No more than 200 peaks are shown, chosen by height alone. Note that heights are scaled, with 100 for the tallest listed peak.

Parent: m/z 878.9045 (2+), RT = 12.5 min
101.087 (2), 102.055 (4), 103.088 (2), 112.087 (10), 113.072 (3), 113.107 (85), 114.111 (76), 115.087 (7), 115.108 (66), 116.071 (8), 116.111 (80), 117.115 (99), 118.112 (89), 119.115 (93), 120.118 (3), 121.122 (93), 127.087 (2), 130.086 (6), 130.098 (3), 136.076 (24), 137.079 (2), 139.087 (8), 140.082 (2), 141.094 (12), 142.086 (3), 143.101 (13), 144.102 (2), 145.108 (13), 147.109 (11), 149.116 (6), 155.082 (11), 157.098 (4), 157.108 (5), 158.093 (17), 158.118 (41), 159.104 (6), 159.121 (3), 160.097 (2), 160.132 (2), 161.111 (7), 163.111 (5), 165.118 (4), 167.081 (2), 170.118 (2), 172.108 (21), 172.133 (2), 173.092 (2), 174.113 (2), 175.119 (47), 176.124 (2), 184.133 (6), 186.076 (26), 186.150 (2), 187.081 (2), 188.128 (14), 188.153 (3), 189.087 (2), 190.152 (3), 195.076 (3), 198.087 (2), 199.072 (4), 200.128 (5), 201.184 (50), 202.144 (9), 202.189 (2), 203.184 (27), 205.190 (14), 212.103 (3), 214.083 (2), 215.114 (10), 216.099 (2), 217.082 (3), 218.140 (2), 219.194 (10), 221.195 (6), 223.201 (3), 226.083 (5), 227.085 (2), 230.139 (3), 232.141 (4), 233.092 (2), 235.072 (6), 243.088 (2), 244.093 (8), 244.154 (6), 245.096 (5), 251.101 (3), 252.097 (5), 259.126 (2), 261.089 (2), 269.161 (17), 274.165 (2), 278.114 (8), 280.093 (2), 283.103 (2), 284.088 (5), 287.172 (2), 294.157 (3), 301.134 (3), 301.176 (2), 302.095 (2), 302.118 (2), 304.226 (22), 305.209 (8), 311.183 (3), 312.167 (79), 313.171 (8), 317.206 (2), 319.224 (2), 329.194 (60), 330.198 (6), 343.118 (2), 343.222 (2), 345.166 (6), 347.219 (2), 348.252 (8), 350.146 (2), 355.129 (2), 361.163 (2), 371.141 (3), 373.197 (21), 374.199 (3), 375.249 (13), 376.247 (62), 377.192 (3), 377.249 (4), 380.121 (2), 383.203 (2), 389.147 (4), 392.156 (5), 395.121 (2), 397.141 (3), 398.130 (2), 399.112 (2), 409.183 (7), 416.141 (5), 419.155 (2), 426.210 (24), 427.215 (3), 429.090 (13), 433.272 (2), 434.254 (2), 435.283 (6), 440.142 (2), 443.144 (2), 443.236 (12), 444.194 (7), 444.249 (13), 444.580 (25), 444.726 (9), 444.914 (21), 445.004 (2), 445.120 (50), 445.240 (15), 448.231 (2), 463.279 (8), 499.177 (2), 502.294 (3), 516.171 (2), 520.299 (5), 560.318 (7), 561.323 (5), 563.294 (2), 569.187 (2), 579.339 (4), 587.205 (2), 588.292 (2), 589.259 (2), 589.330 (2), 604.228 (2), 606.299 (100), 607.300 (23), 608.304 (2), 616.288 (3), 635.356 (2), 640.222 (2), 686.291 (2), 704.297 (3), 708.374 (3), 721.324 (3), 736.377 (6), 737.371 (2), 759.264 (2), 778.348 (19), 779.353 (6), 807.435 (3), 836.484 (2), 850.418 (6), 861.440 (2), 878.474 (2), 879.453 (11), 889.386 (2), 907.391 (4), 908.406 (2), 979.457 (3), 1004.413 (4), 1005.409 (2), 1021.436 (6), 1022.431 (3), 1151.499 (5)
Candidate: (+304.21)-ASGSENEGDYNPGR
How sure: 99%
Theoretical neutral mass: 1755.7967 Da; Precursor error: -1.3 ppm; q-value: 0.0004; Source protein: DNA topoisomerase 2 (Top2b, A0A8I5Y7L4); Order taken from the database: S4-E5
Peak annotations:
175.12 → y1
232.14 → y2
329.19 → y3
443.24 → y4
606.30 → y5
721.32 → y6
778.35 → y7
907.39 → y8
1021.44 → y9
376.25 → b1
463.28 → b2
520.30 → b3
736.38 → b5
850.42 → b6
979.46 → b7
1151.50 → b9
157.11 → y1-H2O
158.09 → y1-NH3
215.11 → y2-NH3
311.18 → y3-H2O
312.17 → y3-NH3
426.21 → y4-NH3
704.30 → y6-NH3
889.39 → y8-H2O
1004.41 → y9-NH3
502.29 → b3-H2O
589.33 → b4-H2O
348.25 → a1
435.28 → a2
708.37 → a5
127.09 → PG-CO internal
155.08 → PG internal
189.09 → SE-CO internal
199.07 → SE-H2O internal
212.10 → NP internal
216.10 → EN-CO internal
217.08 → SE internal
226.08 → EN-H2O internal
244.09 → EN internal
278.11 → YN internal
284.09 → EGD-H2O internal
302.10 → EGD internal
416.14 → NEGD internal
102.06 → immonium E
112.09 → immonium R-NH3
136.08 → immonium Y
305.21 → whole tag
113.11 → tag reporter
114.11 → tag reporter
115.11 → tag reporter
116.11 → tag reporter
117.12 → tag reporter
118.11 → tag reporter
119.12 → tag reporter
120.12 → tag reporter
121.12 → tag reporter
137.08 → immonium Y isotope
176.12 → y1 isotope
227.09 → EN-H2O internal isotope
313.17 → y3-NH3 isotope
330.20 → y3 isotope
377.25 → b1 isotope
427.22 → y4-NH3 isotope
607.30 → y5 isotope
608.30 → y5 2nd isotope
737.37 → b5 isotope
779.35 → y7 isotope
908.41 → y8 isotope
1005.41 → y9-NH3 isotope
1022.43 → y9 isotope

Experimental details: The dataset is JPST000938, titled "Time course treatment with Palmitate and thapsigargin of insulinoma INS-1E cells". Organism of origin: Rattus rattus. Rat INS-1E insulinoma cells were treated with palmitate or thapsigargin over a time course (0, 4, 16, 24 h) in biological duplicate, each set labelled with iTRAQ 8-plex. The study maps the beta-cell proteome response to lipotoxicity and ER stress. Experimental condition: material: INS-1E insulinoma cells; strain: INS-1E. Protein digestion was performed with trypsin. Instrument and fragmentation method: LTQ Orbitrap Velos, HCD.